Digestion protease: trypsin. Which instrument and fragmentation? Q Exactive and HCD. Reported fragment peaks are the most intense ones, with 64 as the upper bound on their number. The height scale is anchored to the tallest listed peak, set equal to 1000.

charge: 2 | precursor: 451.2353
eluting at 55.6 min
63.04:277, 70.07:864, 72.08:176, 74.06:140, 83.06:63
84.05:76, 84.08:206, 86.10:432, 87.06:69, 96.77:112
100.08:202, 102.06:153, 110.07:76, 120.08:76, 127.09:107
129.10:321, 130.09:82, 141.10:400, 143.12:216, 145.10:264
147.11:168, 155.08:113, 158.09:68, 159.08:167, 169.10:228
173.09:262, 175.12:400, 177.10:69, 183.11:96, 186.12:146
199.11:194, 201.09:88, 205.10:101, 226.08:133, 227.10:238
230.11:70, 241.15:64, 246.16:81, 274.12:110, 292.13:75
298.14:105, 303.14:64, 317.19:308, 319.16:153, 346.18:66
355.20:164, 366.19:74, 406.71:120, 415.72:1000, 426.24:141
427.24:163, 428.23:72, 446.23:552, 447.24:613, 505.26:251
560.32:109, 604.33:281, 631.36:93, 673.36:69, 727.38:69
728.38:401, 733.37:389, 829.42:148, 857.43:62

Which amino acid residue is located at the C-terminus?
Lysine, K.

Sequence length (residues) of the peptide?
9 residues in total.

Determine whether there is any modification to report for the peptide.
Modifications to report: none.

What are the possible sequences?
APEVSVGDK [near certain]

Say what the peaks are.
imm P	70.07
imm V	72.08
imm E-H2O	84.05
imm K-NH3	84.08
imm E	102.06
y1-H2O+	129.10
y1-NH3+	130.09
a2+	141.10
y1+	147.11
b2+	169.10
b3+	298.14
y3+	319.16
y8-H2O++	406.71
y8++	415.72
y5+	505.26
y6+	604.33
y7+	733.37

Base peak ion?
Assignment for m/z 415.72: y8++, i.e. the last 8 residues (PEVSVGDK), charge 2+.

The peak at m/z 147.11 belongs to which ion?
m/z 147.11 is identified as y1+, representing the last residue (K), charge 1+.

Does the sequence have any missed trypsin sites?
It has none.